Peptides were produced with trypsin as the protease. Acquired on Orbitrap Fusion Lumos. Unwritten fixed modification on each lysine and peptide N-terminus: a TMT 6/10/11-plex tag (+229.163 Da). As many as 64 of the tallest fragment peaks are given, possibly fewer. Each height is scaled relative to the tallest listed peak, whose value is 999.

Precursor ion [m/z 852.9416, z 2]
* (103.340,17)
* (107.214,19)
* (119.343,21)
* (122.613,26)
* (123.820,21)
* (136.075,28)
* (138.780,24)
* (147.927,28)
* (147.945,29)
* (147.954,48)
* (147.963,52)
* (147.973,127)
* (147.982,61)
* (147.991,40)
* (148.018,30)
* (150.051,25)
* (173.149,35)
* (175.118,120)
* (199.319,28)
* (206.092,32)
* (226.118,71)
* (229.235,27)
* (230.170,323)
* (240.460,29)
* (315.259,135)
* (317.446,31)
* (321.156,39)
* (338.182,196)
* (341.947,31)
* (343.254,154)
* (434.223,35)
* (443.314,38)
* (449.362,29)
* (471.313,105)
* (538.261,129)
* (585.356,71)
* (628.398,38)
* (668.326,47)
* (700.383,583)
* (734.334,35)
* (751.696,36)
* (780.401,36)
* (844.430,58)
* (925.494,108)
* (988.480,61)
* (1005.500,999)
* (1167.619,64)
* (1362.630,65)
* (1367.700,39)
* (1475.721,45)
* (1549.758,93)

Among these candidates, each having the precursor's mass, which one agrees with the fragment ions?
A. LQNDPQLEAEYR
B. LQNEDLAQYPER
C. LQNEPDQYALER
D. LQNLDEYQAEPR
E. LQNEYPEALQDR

A, peptide LQNDPQLEAEYR. Matched b and y ions per candidate: 12 for A, 5 for B, 5 for C, 5 for D and 5 for E.

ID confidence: 99%
Fragment assignments: y1 at 175.12, y2 at 338.18, y4 at 538.26, y8 at 1005.50, y11 at 1362.63, b1 at 343.25, b2 at 471.31, b3 at 585.36, b4 at 700.38, b6 at 925.49, b8 at 1167.62, b10 at 1367.70, y2-NH3 at 321.16, y8-NH3 at 988.48, a1 at 315.26, a2 at 443.31, precursor-NH3^2 at 844.43, int. PQ at 226.12, int. PQLEAE at 668.33, imm. Y at 136.08, tag ion at 230.17